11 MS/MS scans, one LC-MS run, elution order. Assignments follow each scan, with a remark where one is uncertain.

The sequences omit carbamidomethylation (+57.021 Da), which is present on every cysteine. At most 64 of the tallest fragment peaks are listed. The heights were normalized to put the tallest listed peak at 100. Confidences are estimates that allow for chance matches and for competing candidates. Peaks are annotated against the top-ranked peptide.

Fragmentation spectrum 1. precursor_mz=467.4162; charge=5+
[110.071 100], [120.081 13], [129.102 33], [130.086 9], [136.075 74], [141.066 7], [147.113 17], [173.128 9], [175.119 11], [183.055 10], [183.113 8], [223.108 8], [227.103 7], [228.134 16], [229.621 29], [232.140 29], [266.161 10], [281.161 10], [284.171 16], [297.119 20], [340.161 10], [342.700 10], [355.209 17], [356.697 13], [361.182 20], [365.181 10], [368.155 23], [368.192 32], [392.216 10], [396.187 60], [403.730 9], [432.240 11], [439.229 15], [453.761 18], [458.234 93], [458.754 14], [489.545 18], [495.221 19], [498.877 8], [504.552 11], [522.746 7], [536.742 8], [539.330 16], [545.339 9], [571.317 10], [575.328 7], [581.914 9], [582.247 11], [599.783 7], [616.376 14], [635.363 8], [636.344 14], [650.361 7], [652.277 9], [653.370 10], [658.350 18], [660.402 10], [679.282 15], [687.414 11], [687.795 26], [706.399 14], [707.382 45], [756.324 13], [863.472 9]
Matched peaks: 175.119 y1 +R | 232.140 y2 +G | 361.182 y3 +E | 458.234 y4 +P | 229.621 y4²⁺ | 571.317 y5 +L | 658.350 y6 +S | 536.742 b9²⁺ | 652.277 b11²⁺ +CA | 687.795 b12²⁺ +A | 756.324 b13²⁺ +H | 504.552 b13³⁺ | 227.103 b2-NH3 | 679.282 b12-NH3²⁺ | 110.071 immonium H | 120.081 immonium F | 136.075 immonium Y
Candidates: {"KDDRDASFHCAAHYSLPEGR with an M+1 precursor": 0.99}
Formula: C98H146N32O33S

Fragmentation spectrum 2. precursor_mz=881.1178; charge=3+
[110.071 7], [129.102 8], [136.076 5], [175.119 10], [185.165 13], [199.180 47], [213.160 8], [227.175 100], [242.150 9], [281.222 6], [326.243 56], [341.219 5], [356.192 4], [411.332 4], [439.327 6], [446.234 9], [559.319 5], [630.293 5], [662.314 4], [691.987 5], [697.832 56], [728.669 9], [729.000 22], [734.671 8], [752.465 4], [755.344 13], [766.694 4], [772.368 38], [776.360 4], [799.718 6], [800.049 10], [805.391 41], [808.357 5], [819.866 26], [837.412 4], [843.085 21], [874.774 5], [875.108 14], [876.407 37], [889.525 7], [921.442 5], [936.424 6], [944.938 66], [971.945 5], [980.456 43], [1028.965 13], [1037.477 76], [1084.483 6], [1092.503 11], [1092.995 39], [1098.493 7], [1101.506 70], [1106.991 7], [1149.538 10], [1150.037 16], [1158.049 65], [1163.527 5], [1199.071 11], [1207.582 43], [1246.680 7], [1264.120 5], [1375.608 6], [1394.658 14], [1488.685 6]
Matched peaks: 175.119 y1 +R | 446.234 y4 +PSS | 559.319 y5 +L | 662.314 y11²⁺ | 1394.658 y12 +A | 697.832 y12²⁺ | 755.344 y13²⁺ +D | 819.866 y14²⁺ +E | 876.407 y15²⁺ +L | 944.938 y16²⁺ +H | 980.456 y17²⁺ +A | 1037.477 y18²⁺ +N | 1101.506 y19²⁺ +Q | 1158.049 y20²⁺ +I | 772.368 y20³⁺ | 1207.582 y21²⁺ +V | 805.391 y21³⁺ | 1264.120 y22²⁺ +L | 843.085 y22³⁺ | 227.175 b2 +IL | 326.243 b3 +V | 439.327 b4 +I | 752.465 b7 +QNA | 889.525 b8 +H | 1246.680 b11 +LED | 936.424 y16-NH3²⁺ | 971.945 y17-NH3²⁺ | 1028.965 y18-NH3²⁺ | 1092.503 y19-H2O²⁺ | 1092.995 y19-NH3²⁺ | 1149.538 y20-NH3²⁺ | 1199.071 y21-NH3²⁺ | 199.180 a2 | 411.332 a4 | 874.774 precursor-H2O³⁺ | 875.108 precursor-NH3³⁺ | 185.165 internal LV-CO | 213.160 internal LV | 242.150 internal IQ | 341.219 internal VIQ | 356.192 internal IQN | 110.071 immonium H | 136.076 immonium Y | 1150.037 y20-NH3²⁺ 13C
Candidates: {"ILVIQNAHLEDAGNYNCRLPSSR with an M+1 precursor": 0.99}
Formula: C112H182N36O36S

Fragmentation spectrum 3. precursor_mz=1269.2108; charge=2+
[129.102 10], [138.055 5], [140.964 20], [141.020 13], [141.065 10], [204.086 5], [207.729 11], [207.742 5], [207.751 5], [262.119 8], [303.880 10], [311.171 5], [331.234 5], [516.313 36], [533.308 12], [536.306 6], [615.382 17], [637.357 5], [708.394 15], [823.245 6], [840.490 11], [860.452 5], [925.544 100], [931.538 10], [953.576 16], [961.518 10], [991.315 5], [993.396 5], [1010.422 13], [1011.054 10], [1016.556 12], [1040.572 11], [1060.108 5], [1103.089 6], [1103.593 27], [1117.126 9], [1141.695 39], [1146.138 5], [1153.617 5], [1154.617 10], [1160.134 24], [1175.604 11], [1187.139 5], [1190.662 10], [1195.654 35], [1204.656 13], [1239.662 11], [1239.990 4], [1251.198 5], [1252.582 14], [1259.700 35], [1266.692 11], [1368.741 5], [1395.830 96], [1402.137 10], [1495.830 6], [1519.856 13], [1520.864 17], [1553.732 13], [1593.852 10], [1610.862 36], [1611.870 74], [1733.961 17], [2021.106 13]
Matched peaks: 331.234 y3 +LAK | 516.313 y5 +GQ | 615.382 y6 +V | 925.544 y9 +PNV | 1040.572 y10 +D | 1519.856 y14 | 1016.556 b11 | 1153.617 b12 +H | 1266.692 b13 +L | 1495.830 b15 +TK | 1610.862 b16 +D | 1103.089 b22²⁺ | 129.102 a2 | 1259.700 precursor-NH3²⁺ | 311.171 internal PNV | 1103.593 b22²⁺ 13C | 1154.617 b12 13C | 1520.864 y14 13C | 1611.870 b16 13C
Candidates: {"GVFNSGLKGGVHLTKDPNVVGQLAK with an M+2 precursor": 0.90}
Formula: C113H187N33O33

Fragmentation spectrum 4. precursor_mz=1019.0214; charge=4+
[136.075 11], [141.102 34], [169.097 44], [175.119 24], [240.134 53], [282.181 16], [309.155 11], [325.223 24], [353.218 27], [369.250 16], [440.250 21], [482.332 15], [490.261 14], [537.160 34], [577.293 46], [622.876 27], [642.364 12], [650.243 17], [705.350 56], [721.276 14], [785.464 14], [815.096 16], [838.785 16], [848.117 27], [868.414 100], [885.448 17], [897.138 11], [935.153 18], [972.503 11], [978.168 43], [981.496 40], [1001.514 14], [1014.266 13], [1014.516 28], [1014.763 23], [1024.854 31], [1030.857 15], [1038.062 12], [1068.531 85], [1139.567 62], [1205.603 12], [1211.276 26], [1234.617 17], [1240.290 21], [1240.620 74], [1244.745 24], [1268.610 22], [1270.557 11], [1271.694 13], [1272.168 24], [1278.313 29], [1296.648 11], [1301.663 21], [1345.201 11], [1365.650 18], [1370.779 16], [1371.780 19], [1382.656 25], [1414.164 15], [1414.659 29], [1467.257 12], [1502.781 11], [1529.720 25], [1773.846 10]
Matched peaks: 175.119 y1 +R | 490.261 y4 +SID | 577.293 y5 +S | 705.350 y6 +Q | 868.414 y7 +Y | 981.496 y8 +L | 1068.531 y9 +S | 1139.567 y10 +A | 1268.610 y11 +E | 1382.656 y12 +N | 1529.720 y13 +F | 1414.164 y25²⁺ | 1211.276 y32³⁺ | 1240.290 y33³⁺ +S | 1301.663 y35³⁺ +AL | 169.097 b2 +AP | 240.134 b3 +A | 353.218 b4 +L | 440.250 b5 +S | 1244.745 b12 | 622.876 b12²⁺ | 785.464 b15²⁺ +PLD | 1038.062 b19²⁺ | 815.096 b23³⁺ | 848.117 b24³⁺ +V | 1345.201 b25²⁺ +F | 897.138 b25³⁺ | 935.153 b26³⁺ +N | 978.168 b27³⁺ +E | 1030.857 b29³⁺ +AS | 141.102 a2 | 325.223 a4 | 1014.266 precursor-NH3⁴⁺ | 282.181 internal PAL | 136.075 immonium Y | 1014.516 precursor-NH3⁴⁺ 13C | 1014.763 precursor-NH3⁴⁺ 13C2 | 1240.620 y33³⁺ 13C | 1414.659 y25²⁺ 13C
Candidates: {"APALSPTRPPKKPLDYVQDHSSGVFNEASLYQSSIDR with an M+2 precursor": 0.99}
Formula: C180H280N50O58

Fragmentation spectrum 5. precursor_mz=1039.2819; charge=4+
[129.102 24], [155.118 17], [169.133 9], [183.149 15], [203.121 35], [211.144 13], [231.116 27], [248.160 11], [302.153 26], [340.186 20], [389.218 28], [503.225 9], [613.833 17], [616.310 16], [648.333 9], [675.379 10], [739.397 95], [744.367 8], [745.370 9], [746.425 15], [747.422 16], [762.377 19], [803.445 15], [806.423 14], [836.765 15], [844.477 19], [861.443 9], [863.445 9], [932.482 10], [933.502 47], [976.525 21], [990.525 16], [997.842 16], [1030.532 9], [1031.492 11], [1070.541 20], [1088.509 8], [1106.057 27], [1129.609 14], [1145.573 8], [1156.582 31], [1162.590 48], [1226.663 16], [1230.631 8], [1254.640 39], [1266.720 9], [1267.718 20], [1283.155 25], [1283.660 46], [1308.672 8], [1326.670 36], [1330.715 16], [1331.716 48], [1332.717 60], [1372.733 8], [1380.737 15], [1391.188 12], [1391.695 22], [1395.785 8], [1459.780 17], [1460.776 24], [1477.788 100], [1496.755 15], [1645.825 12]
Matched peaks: 248.160 y2 +TK | 747.422 y7 | 844.477 y8 +P | 1129.609 y11 +PST | 1226.663 y12 +P | 613.833 y12²⁺ | 1380.737 y14 +PG | 1477.788 y15 +P | 739.397 y15²⁺ | 803.445 y16²⁺ +K | 933.502 y18²⁺ +PY | 990.525 y19²⁺ +N | 1070.541 y20²⁺ +C | 1106.057 y21²⁺ +A | 1156.582 y22²⁺ +T | 1254.640 y24²⁺ +PV | 836.765 y24³⁺ | 1283.155 y25²⁺ +G | 1326.670 y26²⁺ +S | 1391.188 y27²⁺ +E | 997.842 y29³⁺ +PL | 231.116 b2 +VM | 302.153 b3 +A | 806.423 b7 | 863.445 b8 +G | 976.525 b9 +I | 1162.590 b11 +GE | 1372.733 b13 +PL | 1645.825 b16 +ESG | 129.102 y1-H2O | 1459.780 y15-H2O | 1145.573 b11-NH3 | 203.121 a2 | 183.149 internal PL-CO | 211.144 internal PL | 340.186 internal EPL | 389.218 internal PYK | 1283.660 y25²⁺ 13C | 1391.695 y27²⁺ 13C | 1460.776 y15-H2O 13C
Candidates: {"VMAVNKYGIGEPLESGPVTACNPYKPPGPPSTPEVSAITK with an M+1 precursor": 0.99}
Formula: C185H294N46O58S2

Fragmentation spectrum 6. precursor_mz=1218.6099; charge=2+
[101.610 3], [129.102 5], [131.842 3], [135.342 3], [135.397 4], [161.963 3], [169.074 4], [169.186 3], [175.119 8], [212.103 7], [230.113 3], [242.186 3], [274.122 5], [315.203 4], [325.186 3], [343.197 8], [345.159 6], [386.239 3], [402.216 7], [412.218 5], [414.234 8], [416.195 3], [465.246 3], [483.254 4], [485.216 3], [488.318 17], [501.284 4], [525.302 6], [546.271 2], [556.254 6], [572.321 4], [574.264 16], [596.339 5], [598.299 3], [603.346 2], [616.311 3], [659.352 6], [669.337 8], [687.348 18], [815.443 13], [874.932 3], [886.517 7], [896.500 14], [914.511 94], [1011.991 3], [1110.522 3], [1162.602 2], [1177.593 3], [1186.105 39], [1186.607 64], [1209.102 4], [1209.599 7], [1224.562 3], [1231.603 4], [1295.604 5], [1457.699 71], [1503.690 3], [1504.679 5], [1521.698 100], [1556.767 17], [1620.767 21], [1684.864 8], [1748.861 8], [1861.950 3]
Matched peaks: 175.119 y1 +R | 488.318 y4 +TVI | 603.346 y5 +D | 1110.522 y9 | 1224.562 y10 +N | 1295.604 y11 +A | 1521.698 y13 +PE | 1620.767 y14 +V | 1748.861 y15 +K | 874.932 y15²⁺ | 1861.950 y16 +L | 230.113 b3 +ASA | 343.197 b4 +L | 414.234 b5 +A | 574.264 b6 +C | 687.348 b7 +L | 815.443 b8 +K | 914.511 b9 +V | 1231.603 y11-CH4SO | 1457.699 y13-CH4SO | 1503.690 y13-H2O | 1504.679 y13-NH3 | 1556.767 y14-CH4SO | 1684.864 y15-CH4SO | 212.103 b3-H2O | 325.186 b4-H2O | 556.254 b6-H2O | 669.337 b7-H2O | 896.500 b9-H2O | 315.203 a4 | 386.239 a5 | 546.271 a6 | 659.352 a7 | 886.517 a9 | 1186.105 precursor-CH4SO²⁺ | 1209.102 precursor-H2O²⁺ | 1209.599 precursor-NH3²⁺ | 242.186 internal LK | 274.122 internal CL | 345.159 internal LAC | 402.216 internal CLK | 416.195 internal ALAC | 501.284 internal CLKV | 1186.607 precursor-CH4SO²⁺ 13C
Candidates: {"ASALACLKVPEANSSWM(ox)DTVIR with an M+1 precursor": 0.85, "ASALACLKVPEANSSW(ox)MDTVIR with an M+1 precursor": 0.10}
Localization is not certain.
Formula: C104H171N29O34S2

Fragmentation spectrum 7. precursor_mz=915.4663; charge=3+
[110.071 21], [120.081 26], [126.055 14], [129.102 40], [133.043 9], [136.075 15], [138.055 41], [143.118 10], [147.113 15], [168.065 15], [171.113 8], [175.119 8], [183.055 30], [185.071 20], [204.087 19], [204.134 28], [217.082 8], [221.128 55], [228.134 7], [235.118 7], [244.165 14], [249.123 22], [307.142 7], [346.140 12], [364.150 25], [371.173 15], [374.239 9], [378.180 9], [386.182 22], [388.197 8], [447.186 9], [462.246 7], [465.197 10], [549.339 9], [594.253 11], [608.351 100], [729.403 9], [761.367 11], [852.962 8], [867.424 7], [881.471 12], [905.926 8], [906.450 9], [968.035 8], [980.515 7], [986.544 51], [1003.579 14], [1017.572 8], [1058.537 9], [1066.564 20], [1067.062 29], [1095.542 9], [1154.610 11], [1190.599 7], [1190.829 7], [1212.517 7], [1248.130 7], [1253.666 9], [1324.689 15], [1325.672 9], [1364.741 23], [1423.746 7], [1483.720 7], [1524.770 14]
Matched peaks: 147.113 y1 +K | 374.239 y3 +NL | 608.351 y5 +PH | 980.515 y9 | 1095.542 y10 +D | 1324.689 y12 +TK | 1423.746 y13 +V | 852.962 y16²⁺ +PAL | 881.471 y17²⁺ +G | 986.544 y19²⁺ +PL | 1066.564 y20²⁺ +C | 1248.130 y23²⁺ +DTF | 249.123 b2 +TF | 364.150 b3 +D | 465.197 b4 +T | 129.102 y1-H2O | 346.140 b3-H2O | 447.186 b4-H2O | 594.253 b5-H2O | 221.128 a2 | 143.118 internal LG-CO | 171.113 internal LG | 217.082 internal DT | 228.134 internal NL | 235.118 internal PH | 371.173 internal CPL | 462.246 internal PHNL | 549.339 internal PLGPAL | 110.071 immonium H | 120.081 immonium F | 133.043 immonium C(cam) | 1067.062 y20²⁺ 13C
Candidates: {"TFDTFCPLGPALVTKDSVADPHNLK with an M+1 precursor": 0.99}
Formula: C123H191N31O38S

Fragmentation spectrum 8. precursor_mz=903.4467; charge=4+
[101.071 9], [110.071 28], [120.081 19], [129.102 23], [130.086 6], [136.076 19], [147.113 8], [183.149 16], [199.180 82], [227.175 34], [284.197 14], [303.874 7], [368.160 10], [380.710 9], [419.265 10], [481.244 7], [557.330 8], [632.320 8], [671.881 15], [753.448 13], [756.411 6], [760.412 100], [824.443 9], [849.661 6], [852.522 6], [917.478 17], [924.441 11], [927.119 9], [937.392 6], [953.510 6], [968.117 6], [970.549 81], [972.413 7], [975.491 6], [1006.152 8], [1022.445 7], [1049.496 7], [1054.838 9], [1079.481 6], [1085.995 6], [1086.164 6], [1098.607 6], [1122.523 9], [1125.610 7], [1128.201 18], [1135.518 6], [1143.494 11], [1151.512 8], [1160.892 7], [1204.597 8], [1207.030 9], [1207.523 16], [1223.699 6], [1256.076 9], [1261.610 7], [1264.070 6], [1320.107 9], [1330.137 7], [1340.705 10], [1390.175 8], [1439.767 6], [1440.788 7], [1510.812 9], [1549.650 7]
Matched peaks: 147.113 y1 +K | 760.412 y6 | 380.710 y6²⁺ | 970.549 y8 +PI | 1098.607 y9 +Q | 1340.705 y11 +NQ | 1439.767 y12 +V | 1510.812 y13 +A | 824.443 y14²⁺ +H | 917.478 y15²⁺ +W | 1261.610 y21²⁺ | 1330.137 y22²⁺ +H | 968.117 y24³⁺ +DQ | 1054.838 y26³⁺ +FL | 1128.201 y28³⁺ +GY | 227.175 b2 +IL | 284.197 b3 +G | 1256.076 b21²⁺ | 1320.107 b22²⁺ +Q | 129.102 y1-H2O | 130.086 y1-NH3 | 199.180 a2 | 368.160 internal GYF | 481.244 internal LGYF | 101.071 immonium Q | 110.071 immonium H | 120.081 immonium F | 136.076 immonium Y
Candidates: {"ILGYFLDQHDSEELDWHAVNQQPIPTRVCK with an M+2 precursor": 0.99}
Formula: C161H242N44O49S

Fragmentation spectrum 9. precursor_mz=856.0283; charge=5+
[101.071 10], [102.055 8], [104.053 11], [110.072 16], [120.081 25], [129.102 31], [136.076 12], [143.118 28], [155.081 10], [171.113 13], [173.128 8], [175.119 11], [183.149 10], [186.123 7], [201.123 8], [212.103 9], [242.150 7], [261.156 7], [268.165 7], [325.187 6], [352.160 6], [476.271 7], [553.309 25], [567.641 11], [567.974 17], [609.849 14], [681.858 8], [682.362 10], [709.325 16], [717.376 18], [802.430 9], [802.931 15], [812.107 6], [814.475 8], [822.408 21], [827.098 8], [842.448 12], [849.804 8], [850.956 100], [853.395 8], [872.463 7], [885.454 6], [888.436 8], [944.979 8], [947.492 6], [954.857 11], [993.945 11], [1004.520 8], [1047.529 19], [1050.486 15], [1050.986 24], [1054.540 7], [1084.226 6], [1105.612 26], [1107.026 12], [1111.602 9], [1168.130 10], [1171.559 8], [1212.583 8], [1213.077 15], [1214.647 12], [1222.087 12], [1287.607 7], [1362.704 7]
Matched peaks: 261.156 y3 +GGK | 1362.704 y13 | 681.858 y13²⁺ | 717.376 y14²⁺ +A | 802.430 y16²⁺ +GI | 850.956 y17²⁺ +P | 567.641 y17³⁺ | 186.123 b2 +GK | 993.945 b17²⁺ | 1050.486 b18²⁺ +I | 1107.026 b19²⁺ +L | 129.102 y1-H2O | 842.448 y17-NH3²⁺ | 1212.583 b21-H2O²⁺ | 1213.077 b21-NH3²⁺ | 242.150 internal GIA | 268.165 internal PGI | 101.071 immonium Q | 102.055 immonium E | 104.053 immonium M | 110.072 immonium H | 120.081 immonium F | 567.974 y17³⁺ 13C | 682.362 y13²⁺ 13C | 802.931 y16²⁺ 13C | 1050.986 b18²⁺ 13C
Candidates: {"GKNVDVSENEMEEIFHQILQTMPGIATFSSRPQAVQGGK with an M+3 precursor": 0.60}

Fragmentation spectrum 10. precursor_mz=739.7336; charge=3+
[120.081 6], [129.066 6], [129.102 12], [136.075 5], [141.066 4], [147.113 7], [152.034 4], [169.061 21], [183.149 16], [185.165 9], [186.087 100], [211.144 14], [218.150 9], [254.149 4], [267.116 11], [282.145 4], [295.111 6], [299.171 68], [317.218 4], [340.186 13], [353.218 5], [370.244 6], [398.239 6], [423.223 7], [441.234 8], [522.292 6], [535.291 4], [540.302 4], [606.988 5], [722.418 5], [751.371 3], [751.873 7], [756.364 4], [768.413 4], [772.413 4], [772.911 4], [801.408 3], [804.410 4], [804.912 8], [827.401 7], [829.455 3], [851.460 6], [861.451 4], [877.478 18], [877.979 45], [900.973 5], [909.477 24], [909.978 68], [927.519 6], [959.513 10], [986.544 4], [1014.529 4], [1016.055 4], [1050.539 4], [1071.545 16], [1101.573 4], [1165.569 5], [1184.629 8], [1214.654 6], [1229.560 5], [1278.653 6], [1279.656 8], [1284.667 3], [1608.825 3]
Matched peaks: 147.113 y1 +K | 218.150 y2 +A | 317.218 y3 +V | 535.291 y5 +AM(ox) | 1050.539 y9 | 1165.569 y10 +D | 1278.653 y11 +L | 804.410 y14²⁺ +ETV | 909.477 y16²⁺ +PL | 186.087 b2 +GQ | 299.171 b3 +L | 398.239 b4 +V | 129.102 y1-H2O | 986.544 y9-CH4SO | 1101.573 y10-CH4SO | 1214.654 y11-CH4SO | 772.413 y14-CH4SO²⁺ | 877.478 y16-CH4SO²⁺ | 900.973 y16-NH3²⁺ | 169.061 b2-NH3 | 282.145 b3-NH3 | 1279.656 b12-NH3 | 370.244 a4 | 183.149 internal PL-CO | 211.144 internal PL | 340.186 internal PLE | 441.234 internal PLET | 540.302 internal PLETV | 772.911 y14-CH4SO²⁺ 13C | 804.912 y14²⁺ 13C | 877.979 y16-CH4SO²⁺ 13C | 909.978 y16²⁺ 13C
Candidates: {"GQLVPLETVLDMLRDAM(ox)VAK with an M+2 precursor": 0.70, "GQLVPLETVLDM(ox)LRDAMVAK with an M+2 precursor": 0.30}
Localization is not certain.

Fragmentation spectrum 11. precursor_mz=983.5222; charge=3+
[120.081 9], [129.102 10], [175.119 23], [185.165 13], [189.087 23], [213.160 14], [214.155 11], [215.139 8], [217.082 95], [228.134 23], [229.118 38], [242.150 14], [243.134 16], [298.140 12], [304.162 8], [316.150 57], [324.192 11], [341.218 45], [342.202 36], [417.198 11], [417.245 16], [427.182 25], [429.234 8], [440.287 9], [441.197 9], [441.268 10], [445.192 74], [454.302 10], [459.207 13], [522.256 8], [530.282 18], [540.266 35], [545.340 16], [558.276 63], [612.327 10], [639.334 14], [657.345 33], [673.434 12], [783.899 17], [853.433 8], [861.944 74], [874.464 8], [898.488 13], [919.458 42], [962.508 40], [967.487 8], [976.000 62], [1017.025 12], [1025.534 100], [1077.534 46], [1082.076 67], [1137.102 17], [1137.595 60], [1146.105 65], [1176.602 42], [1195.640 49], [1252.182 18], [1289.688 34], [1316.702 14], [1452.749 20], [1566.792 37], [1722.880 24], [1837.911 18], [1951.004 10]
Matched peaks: 175.119 y1 +R | 304.162 y2 +E | 417.245 y3 +L | 545.340 y4 +K | 673.434 y5 +K | 962.508 y7 +CE | 1077.534 y8 +D | 1176.602 y9 +V | 1289.688 y10 +L | 1452.749 y11 +Y | 1566.792 y12 +N | 783.899 y12²⁺ | 1722.880 y14 +GV | 861.944 y14²⁺ | 1837.911 y15 +D | 919.458 y15²⁺ | 1951.004 y16 +I | 976.000 y16²⁺ | 1025.534 y17²⁺ +V | 1082.076 y18²⁺ +I | 1146.105 y19²⁺ +Q | 1195.640 y20²⁺ +V | 1252.182 y21²⁺ +L | 1316.702 y22²⁺ +E | 217.082 b2 +SE | 316.150 b3 +V | 445.192 b4 +E | 558.276 b5 +L | 657.345 b6 +V | 898.488 b8 +QI | 853.433 y14-NH3²⁺ | 967.487 y16-NH3²⁺ | 1017.025 y17-NH3²⁺ | 1137.102 y19-H2O²⁺ | 1137.595 y19-NH3²⁺ | 298.140 b3-H2O | 427.182 b4-H2O | 540.266 b5-H2O | 639.334 b6-H2O | 189.087 a2 | 417.198 a4 | 530.282 a5 | 185.165 internal LV-CO | 213.160 internal LV | 214.155 internal QI-CO | 215.139 internal EL-CO | 228.134 internal VQ | 229.118 internal EV | 242.150 internal QI | 243.134 internal EL | 324.192 internal VEL-H2O | 341.218 internal LVQ | 342.202 internal VEL | 440.287 internal VQIV | 441.268 internal VELV | 454.302 internal LVQI
Candidates: {"SEVELVQIVIDGVNYLVDCEKKLER with an M+1 precursor": 0.99}
Formula: C129H215N33O43S

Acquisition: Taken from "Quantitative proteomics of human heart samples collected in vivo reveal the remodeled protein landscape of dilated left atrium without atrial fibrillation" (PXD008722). Sample: Homo sapiens. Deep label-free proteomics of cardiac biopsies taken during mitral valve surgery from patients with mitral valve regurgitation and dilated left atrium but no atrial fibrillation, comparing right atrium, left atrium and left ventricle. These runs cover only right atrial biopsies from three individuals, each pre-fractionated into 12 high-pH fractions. Conditions of this sample: material: right atrium biopsy; clinical group: mitral valve regurgitation; fraction: 5. The proteins were cleaved with trypsin. The instrument was Q Exactive, and the fragmentation method was HCD.